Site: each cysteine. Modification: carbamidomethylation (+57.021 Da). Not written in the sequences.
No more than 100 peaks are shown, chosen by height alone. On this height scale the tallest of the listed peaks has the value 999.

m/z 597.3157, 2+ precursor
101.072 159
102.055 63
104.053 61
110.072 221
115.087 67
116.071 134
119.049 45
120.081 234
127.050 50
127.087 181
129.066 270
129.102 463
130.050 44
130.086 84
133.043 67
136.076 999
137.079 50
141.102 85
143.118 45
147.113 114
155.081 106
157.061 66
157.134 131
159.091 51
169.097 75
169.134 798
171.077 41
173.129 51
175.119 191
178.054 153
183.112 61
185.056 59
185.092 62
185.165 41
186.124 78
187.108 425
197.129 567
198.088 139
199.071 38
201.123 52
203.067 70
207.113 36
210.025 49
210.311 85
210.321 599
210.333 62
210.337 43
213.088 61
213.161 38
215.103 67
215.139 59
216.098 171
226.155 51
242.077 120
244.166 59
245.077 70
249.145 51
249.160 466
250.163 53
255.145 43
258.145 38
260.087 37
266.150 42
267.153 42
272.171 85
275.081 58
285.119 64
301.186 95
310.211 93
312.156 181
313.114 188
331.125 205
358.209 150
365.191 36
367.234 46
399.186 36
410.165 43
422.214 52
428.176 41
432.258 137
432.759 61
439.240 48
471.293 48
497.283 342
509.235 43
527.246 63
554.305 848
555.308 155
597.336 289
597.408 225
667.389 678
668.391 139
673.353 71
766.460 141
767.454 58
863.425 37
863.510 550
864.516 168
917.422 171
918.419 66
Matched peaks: y1 +P 116.07, y2 +R 272.17, y5 +PGA 497.28, y6 +G 554.31, y7 +L 667.39, y8 +V 766.46, y9 +P 863.51, y9++ 432.26, b2 +AG 129.07, b3 +S 216.10, b4 +D 331.13, b5 +P 428.18, b6 +V 527.25, y2-NH3 255.15, b3-H2O 198.09, b4-H2O 313.11, b5-H2O 410.17, b6-H2O 509.24, a2 101.07, int GSD-H2O 242.08, int GSD 260.09, int PVL 310.21, int DPV 312.16, int PVLG 367.23, int SDPV 399.19, y9++ isotope 432.76, y6 isotope 555.31, y7 isotope 668.39, y9 isotope 864.52
Putative peptide: AGSDPVLGPGARP, 99%
Mods: none | Calculated monoisotopic mass: 1192.6200 Da | Precursor mass error: -2.7 ppm | Intensity explained: 36% | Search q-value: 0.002 | Specificity: one end was not made by the enzyme

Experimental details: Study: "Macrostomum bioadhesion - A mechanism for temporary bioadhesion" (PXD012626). Taxon: Macrostomum lignano. Sample details: strain: DV1. The proteins had been digested by trypsin. Spectra were acquired by HCD fragmentation; the instrument was Q Exactive.